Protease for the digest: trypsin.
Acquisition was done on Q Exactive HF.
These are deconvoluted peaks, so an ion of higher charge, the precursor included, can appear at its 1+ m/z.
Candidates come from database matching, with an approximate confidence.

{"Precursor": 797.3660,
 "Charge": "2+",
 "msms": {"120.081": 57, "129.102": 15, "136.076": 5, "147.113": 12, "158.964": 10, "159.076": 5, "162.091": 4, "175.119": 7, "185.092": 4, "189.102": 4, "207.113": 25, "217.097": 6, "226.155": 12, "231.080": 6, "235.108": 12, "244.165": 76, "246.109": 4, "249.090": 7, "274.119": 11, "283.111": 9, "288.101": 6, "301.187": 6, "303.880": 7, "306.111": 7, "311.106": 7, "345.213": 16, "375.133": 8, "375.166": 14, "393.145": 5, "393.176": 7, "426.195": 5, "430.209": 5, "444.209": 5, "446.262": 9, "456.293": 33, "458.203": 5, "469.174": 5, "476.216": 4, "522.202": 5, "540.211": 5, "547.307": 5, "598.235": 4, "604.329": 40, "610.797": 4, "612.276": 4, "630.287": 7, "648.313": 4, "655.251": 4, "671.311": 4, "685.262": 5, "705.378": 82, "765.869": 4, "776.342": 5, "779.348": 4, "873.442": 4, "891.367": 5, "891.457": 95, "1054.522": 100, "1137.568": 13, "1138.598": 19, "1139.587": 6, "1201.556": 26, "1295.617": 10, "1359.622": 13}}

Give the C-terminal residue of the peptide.
Lysine, i.e. K.

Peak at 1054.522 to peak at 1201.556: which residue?
The observed gap, 147.034, agrees with the residue mass of methionine (M) with oxidation, 147.035.

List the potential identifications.
FSGTM[+15.9949]YWTGTTTPK [high, 99%]

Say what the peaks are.
immonium F 120.081, y1-18 129.102, immonium Y 136.076, y1 147.113, internal-GT 159.076, a2 207.113, b2-18 217.097, y2-18 226.155, internal-TM[+15.9949]-18 231.080, b2 235.108, y2 244.165, internal-SGT 246.109, internal-TM[+15.9949] 249.090, b3-18 274.119, internal-M[+15.9949]Y-28 283.111, internal-GTM[+15.9949]-18 288.101, internal-GTM[+15.9949] 306.111, internal-M[+15.9949]Y 311.106, y3 345.213, b4-18 375.166, internal-SGTM[+15.9949] 393.145, b4 393.176, y4 446.262, internal-GTM[+15.9949]Y 469.174, b5-64 476.216, b5-18 522.202, b5 540.211, y5 547.307, internal-TM[+15.9949]YW 598.235, y6 604.329, y12-18^2 671.311, b6-18 685.262, y7 705.378, y8-18 873.442, y8 891.457, y9 1054.522, y10 1201.556, y12-64 1295.617, y12 1359.622